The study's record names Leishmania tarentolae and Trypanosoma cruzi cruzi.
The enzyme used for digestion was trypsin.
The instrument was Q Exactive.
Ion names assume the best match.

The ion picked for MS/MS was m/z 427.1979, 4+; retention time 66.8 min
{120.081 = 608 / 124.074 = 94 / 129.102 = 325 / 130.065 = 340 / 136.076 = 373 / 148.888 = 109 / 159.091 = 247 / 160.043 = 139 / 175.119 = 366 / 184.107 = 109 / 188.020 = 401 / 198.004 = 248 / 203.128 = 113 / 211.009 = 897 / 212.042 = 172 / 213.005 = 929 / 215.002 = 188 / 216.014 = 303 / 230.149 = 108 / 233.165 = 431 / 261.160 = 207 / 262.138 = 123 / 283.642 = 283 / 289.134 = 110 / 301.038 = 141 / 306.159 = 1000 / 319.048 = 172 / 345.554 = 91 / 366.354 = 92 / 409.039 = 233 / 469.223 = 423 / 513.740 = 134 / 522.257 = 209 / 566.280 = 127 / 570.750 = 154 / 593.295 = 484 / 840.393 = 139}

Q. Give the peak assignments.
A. 175.119 (y1 +R) | 306.159 (y2 +M) | 469.223 (y3 +Y) | 566.280 (y4 +P) | 283.642 (y4(2+)) | 230.149 (b2 +KT) | 840.393 (b7) | 513.740 (b8(2+) +W) | 570.750 (b9(2+) +N) | 289.134 (y2-NH3) | 136.076 (imm(Y)) | 159.091 (imm(W))

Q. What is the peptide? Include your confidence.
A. KTQTDEHWNPYMR
Confidence in the match: very strong

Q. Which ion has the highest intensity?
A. Ion: y2. m/z: 306.159. Corresponds to the last 2 residues (MR), charge 1+.

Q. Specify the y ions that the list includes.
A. y1, y2, y3 and y4.

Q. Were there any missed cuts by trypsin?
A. 1 missed: after K1.